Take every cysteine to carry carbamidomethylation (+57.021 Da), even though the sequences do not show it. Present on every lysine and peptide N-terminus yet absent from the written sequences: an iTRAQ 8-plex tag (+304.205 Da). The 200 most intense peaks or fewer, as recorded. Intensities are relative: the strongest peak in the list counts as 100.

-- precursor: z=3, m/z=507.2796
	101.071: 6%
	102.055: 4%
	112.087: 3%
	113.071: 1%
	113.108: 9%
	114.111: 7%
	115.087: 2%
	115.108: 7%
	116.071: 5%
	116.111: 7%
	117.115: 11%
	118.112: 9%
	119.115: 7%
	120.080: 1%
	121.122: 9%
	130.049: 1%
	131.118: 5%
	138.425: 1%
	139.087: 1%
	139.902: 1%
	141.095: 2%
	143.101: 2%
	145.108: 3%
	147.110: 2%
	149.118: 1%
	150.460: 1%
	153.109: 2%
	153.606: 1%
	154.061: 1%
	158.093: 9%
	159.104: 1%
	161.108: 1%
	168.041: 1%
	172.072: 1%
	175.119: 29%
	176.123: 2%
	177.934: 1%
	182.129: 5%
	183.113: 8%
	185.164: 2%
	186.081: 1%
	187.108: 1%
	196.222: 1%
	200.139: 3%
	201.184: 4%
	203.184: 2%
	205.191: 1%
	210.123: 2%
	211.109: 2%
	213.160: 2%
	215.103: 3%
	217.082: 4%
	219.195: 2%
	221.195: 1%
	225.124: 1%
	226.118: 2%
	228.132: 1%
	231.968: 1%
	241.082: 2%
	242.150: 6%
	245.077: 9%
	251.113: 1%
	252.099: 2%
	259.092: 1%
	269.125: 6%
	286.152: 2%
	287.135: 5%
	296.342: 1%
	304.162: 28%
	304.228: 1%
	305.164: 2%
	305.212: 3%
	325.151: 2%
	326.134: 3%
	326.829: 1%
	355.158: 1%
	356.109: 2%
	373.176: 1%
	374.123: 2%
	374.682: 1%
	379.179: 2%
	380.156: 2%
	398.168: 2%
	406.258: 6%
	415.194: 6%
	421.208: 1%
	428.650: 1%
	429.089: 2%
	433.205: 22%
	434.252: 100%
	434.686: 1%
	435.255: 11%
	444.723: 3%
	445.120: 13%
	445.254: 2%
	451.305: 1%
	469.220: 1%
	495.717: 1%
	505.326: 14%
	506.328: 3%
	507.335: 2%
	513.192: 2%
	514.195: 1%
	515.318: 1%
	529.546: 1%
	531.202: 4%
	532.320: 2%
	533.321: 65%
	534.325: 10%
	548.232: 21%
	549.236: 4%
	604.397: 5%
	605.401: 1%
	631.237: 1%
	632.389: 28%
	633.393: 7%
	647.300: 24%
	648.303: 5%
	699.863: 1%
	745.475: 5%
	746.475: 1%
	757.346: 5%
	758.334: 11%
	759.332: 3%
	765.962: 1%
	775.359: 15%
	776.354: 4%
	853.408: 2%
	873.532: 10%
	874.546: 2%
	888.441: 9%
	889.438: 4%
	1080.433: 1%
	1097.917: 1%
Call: EVVLQVDEER (confidence 99%)
Modifications: only the fixed ones; Elemental formula: C58[13C]7H110N17[15N]O23; Explained intensity: 82%; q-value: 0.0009; Source protein: Myosin heavy chain 14 (Myh14, A0A8I6A9A3); Location: 1915-1924; Order taken from the database: none
Fragment matches: Imm-Q = 101.071, Imm-E = 102.055, Imm-R-17 = 112.087, reporter ion = 113.108, reporter ion = 114.111, reporter ion = 115.108, reporter ion = 116.111, reporter ion = 117.115, reporter ion = 118.112, reporter ion = 119.115, reporter ion = 121.122, y(1)-17 = 158.093, y(1) = 175.119, y(1) M+1 = 176.123, VL-28 internal = 185.164, VD-28 internal = 187.108, QV-28 internal = 200.139, VL internal = 213.160, VD internal = 215.103, DE-28 internal = 217.082, QV internal = 228.132, EE-18 internal = 241.082, LQ internal = 242.150, DE internal = 245.077, EE internal = 259.092, y(2)-18 = 286.152, y(2)-17 = 287.135, y(2) = 304.162, y(2) M+1 = 305.164, whole tag = 305.212, DEE-18 internal = 356.109, DEE internal = 374.123, y(6)-18^2+ = 379.179, a(1) = 406.258, y(3)-18 = 415.194, y(3) = 433.205, b(1) = 434.252, b(1) M+1 = 435.255, y(7)^2+ = 444.723, a(2) = 505.326, a(2) M+1 = 506.328, b(2)-18 = 515.318, y(4)-17 = 531.202, b(2) = 533.321, b(2) M+1 = 534.325, y(4) = 548.232, y(4) M+1 = 549.236, a(3) = 604.397, a(3) M+1 = 605.401, b(3) = 632.389, b(3) M+1 = 633.393, y(5) = 647.300, y(5) M+1 = 648.303, b(4) = 745.475, b(4) M+1 = 746.475, y(6)-18 = 757.346, y(6)-17 = 758.334, y(6)-17 M+1 = 759.332, y(6) = 775.359, y(6) M+1 = 776.354, b(5) = 873.532, b(5) M+1 = 874.546, y(7) = 888.441, y(7) M+1 = 889.438

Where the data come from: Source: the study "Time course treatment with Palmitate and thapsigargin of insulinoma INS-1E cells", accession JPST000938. Organism(s): Rattus rattus. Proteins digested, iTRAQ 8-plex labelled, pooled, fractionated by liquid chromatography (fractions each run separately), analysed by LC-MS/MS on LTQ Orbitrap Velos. Experimental condition: material: INS-1E insulinoma cells; strain: INS-1E. The peptides result from digestion with trypsin. The instrument in this experiment was LTQ Orbitrap Velos; ions were fragmented by HCD.